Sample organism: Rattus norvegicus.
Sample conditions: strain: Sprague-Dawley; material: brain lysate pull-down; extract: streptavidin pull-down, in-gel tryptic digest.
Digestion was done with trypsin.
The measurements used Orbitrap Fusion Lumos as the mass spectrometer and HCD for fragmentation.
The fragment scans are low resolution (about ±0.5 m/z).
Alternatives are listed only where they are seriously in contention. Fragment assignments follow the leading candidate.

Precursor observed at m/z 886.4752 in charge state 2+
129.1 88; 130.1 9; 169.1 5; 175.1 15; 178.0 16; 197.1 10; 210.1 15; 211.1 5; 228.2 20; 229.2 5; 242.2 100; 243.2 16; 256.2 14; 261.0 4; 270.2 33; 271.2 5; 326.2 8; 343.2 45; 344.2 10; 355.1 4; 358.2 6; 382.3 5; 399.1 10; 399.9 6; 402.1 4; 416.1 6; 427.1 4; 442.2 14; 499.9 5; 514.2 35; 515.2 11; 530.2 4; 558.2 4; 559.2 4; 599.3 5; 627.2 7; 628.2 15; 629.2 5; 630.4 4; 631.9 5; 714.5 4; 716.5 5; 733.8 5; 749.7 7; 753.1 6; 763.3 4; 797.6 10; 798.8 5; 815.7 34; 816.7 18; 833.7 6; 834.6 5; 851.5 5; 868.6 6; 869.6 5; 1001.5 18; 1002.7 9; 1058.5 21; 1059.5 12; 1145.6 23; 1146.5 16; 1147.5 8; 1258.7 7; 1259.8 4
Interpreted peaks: 175.1 y1; 343.2 y3; 442.2 y4; 628.2 y5; 1001.5 y8; 1058.5 y9; 1145.6 y10; 1258.7 y11; 270.2 b2; 399.1 b3; 514.2 b4; 627.2 b5; 714.5 b6; 228.2 y2-H2O; 326.2 y3-NH3; 129.1 a1; 242.2 a2; 599.3 a5; 515.2 b4 13C; 629.2 y5 13C; 1002.7 y8 13C; 1059.5 y9 13C; 1146.5 y10 13C; 1259.8 y11 13C
Putative IDs:
  [+57.0215]-VIEDLSGPYIWVPAR, 0.70
Neutral mass: 1770.936 Da